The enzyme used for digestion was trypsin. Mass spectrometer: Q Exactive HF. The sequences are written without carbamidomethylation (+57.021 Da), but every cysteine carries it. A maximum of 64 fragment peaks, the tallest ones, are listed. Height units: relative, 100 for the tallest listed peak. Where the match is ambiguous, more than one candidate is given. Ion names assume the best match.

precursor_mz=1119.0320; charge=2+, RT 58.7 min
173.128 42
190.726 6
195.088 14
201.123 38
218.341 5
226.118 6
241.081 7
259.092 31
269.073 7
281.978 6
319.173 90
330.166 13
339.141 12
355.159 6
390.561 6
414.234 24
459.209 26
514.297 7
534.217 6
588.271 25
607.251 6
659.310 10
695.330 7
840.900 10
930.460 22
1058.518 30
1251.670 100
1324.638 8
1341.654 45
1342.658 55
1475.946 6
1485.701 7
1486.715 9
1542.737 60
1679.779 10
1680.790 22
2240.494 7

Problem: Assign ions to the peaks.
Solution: y3 = 319.173 | y6 = 588.271 | y7 = 659.310 | y10 = 930.460 | y12 = 1058.518 | y14 = 1341.654 | y16 = 1485.701 | y17 = 1542.737 | y18 = 1679.779 | b2 = 201.123 | b3 = 330.166 | b4 = 459.209 | b6 = 695.330 | y14-NH3 = 1324.638 | a2 = 173.128 | int(HG) = 195.088 | int(AGP) = 226.118 | int(EE-H2O) = 241.081 | int(EE) = 259.092 | int(HGGS) = 339.141 | y14 iso1 = 1342.658 | y16 iso1 = 1486.715

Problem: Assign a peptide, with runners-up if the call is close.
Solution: {"SIEEVHGGSPWGAGTLAGPDGSR": "firm"}

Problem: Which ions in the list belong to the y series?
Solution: y3, y6, y7, y10, y12, y14, y16, y17 and y18.

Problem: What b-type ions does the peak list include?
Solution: b2, b3, b4 and b6.

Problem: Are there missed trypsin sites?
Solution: No, none.